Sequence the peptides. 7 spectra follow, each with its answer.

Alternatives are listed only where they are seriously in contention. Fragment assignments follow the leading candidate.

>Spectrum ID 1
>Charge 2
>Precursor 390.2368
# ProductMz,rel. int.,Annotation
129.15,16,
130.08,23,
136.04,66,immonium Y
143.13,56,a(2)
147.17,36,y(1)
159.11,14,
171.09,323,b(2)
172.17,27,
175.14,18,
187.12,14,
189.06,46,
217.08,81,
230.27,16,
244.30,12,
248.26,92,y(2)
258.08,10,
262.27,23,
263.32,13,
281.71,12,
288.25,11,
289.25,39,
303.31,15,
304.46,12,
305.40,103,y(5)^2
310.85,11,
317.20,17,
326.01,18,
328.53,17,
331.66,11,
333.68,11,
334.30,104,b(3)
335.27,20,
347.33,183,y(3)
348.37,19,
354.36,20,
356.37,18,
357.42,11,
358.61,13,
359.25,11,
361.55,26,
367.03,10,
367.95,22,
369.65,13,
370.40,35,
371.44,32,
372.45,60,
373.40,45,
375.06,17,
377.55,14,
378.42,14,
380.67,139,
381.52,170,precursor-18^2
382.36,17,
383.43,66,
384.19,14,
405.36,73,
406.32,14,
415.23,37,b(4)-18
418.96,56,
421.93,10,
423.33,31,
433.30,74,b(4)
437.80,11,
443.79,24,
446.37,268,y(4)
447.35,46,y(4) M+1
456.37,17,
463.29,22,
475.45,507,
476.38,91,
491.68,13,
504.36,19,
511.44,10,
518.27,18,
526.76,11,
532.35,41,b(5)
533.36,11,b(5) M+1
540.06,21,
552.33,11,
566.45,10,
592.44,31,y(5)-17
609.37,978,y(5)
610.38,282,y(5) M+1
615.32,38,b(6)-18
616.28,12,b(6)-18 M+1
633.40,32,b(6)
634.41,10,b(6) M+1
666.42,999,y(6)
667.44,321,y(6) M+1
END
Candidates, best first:
- LGYVVTK (prob. 99%)

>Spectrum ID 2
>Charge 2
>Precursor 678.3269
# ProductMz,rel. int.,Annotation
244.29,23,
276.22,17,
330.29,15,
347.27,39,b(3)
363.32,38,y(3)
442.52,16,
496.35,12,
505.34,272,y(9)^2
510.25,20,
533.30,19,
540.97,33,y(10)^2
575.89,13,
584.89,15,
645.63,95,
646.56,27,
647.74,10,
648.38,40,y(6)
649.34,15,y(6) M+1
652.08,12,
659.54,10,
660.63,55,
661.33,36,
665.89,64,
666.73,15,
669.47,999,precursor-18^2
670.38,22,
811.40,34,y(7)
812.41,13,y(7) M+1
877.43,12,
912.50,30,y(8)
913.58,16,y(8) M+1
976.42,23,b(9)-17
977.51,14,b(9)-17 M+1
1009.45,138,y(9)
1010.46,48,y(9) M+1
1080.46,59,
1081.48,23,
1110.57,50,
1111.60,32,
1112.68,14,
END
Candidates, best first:
- QFAPTYDAVSEK (prob. 99%)

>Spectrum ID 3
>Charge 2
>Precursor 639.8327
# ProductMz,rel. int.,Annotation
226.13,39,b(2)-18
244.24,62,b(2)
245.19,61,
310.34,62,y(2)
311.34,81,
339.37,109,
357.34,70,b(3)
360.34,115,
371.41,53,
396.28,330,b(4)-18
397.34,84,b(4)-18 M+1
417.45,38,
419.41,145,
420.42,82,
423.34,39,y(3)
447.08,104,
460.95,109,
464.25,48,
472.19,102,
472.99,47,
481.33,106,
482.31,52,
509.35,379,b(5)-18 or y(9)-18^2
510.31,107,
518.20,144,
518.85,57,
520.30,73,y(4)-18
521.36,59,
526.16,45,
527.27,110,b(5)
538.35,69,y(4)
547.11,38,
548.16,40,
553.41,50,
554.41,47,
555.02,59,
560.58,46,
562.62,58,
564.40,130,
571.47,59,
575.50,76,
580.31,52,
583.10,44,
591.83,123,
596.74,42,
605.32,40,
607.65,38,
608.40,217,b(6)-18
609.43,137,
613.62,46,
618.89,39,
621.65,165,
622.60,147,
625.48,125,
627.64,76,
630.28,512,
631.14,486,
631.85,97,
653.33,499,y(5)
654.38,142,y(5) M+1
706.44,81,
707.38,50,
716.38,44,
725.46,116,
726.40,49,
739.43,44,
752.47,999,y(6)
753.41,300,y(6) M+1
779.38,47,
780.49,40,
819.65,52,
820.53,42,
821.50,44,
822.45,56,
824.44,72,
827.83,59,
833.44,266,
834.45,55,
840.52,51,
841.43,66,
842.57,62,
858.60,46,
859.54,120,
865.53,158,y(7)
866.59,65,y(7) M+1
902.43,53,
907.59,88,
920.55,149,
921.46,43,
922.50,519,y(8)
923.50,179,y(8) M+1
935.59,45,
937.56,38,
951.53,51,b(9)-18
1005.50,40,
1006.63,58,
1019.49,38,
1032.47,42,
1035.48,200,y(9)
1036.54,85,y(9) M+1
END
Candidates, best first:
- ENIGLVDDIYK (prob. 99%)

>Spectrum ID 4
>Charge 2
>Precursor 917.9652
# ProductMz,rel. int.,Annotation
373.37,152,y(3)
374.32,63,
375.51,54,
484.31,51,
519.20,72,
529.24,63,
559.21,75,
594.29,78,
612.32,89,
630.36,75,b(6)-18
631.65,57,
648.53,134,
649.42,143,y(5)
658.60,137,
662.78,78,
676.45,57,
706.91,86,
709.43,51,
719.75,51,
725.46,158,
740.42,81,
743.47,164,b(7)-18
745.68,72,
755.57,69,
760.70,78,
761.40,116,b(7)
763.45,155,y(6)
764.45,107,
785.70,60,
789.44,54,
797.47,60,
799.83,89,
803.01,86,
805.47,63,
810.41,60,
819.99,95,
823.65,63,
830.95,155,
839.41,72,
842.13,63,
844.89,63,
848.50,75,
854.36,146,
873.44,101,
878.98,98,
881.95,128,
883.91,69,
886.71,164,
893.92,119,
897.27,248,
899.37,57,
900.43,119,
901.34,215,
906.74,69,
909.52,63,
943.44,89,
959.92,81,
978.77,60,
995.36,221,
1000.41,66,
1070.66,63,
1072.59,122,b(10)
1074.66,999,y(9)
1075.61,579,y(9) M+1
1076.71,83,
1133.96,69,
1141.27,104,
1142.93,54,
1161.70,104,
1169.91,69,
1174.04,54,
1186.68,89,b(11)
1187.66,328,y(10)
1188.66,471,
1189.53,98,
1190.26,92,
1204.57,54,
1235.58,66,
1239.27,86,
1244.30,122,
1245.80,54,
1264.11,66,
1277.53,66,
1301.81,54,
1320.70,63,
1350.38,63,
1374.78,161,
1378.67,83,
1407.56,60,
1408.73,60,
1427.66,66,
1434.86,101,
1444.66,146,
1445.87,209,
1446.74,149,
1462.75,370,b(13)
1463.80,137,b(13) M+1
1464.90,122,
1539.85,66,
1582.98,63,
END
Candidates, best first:
- TSDASWLPTLNYIPEK (prob. 99%)

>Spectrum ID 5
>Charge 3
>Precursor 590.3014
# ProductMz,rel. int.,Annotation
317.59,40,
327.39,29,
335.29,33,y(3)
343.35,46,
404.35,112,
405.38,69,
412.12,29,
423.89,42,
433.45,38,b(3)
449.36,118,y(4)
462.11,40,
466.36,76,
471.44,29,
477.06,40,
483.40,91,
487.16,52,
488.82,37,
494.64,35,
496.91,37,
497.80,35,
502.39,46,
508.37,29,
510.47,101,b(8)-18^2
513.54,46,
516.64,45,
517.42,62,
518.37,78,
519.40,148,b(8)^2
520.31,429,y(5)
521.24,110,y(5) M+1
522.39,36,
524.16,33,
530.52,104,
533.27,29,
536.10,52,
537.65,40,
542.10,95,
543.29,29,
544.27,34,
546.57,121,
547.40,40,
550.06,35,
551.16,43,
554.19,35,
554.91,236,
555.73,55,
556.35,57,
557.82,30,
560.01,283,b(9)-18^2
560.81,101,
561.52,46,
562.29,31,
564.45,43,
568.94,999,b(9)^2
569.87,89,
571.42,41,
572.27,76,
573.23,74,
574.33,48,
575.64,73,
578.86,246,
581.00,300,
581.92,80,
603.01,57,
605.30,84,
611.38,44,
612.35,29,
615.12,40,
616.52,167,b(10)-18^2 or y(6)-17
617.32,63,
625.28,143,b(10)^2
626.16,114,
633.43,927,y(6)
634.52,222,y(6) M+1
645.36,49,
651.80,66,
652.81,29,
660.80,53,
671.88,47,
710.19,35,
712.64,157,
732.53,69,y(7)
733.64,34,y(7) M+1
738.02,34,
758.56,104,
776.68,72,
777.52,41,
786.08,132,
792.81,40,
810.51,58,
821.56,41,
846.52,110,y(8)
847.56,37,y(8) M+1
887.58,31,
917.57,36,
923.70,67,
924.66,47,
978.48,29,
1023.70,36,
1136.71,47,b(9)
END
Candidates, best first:
- LYRETMENVLANTSK (prob. 99%)

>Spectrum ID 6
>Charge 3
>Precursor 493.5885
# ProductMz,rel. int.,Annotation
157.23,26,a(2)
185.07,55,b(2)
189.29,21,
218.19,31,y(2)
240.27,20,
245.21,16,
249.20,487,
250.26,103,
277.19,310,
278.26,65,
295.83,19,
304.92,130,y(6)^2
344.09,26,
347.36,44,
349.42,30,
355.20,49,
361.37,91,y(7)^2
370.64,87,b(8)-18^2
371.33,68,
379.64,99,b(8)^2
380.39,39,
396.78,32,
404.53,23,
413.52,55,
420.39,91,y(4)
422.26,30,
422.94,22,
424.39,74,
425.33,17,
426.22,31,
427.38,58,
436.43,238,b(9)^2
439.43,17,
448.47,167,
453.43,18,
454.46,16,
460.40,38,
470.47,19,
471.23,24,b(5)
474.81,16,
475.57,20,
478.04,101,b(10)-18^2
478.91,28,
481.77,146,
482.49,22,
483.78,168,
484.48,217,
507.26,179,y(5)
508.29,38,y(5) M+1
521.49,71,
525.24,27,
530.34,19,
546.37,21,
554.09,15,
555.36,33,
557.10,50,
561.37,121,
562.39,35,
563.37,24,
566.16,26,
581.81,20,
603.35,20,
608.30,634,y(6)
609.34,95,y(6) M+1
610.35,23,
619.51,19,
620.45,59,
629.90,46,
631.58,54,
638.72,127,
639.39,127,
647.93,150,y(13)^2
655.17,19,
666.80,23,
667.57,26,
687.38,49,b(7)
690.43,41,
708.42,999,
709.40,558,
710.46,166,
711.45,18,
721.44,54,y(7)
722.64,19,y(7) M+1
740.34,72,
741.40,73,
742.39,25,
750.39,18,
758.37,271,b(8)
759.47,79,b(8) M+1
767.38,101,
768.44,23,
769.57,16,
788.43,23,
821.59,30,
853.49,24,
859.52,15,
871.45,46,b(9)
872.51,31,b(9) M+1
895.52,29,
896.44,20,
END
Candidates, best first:
- ALNATTDAITSAMAK (prob. 99%)

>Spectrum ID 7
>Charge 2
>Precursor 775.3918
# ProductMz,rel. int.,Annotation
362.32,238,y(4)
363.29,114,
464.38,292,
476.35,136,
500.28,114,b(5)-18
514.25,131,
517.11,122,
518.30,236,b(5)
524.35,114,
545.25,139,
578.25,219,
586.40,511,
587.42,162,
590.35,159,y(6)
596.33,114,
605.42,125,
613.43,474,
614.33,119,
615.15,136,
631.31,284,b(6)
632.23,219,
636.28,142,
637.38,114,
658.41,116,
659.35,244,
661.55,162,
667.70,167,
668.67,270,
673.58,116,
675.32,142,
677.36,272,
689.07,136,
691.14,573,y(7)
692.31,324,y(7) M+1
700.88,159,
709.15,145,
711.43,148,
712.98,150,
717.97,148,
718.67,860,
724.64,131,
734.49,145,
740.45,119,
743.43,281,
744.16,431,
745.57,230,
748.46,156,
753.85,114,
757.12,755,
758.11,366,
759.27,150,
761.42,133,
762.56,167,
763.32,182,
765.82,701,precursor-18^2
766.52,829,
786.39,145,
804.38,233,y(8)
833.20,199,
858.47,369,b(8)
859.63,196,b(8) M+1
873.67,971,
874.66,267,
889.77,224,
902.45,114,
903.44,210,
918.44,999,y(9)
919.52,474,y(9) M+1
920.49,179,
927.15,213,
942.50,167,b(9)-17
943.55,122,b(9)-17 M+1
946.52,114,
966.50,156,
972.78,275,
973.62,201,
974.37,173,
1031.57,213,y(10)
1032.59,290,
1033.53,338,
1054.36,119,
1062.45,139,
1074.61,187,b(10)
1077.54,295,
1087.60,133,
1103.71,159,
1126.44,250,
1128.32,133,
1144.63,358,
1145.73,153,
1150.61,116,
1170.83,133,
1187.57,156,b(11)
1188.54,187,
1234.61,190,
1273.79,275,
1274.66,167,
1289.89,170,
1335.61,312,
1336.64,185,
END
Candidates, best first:
- TDTEAINLTDISAGK as its M+1 isotope (prob. 90%)
- M[+15.9949]EEGDVSTVNVLLK (prob. 5%)
More than one sequence is compatible with the scan.

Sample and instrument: Species listed for the study: Bathymodiolus thermophilus and Bathymodiolus azoricus. Recorded for this sample: material: gill tissue. Cleavage enzyme: trypsin. Fragment m/z values are accurate only to about 0.5.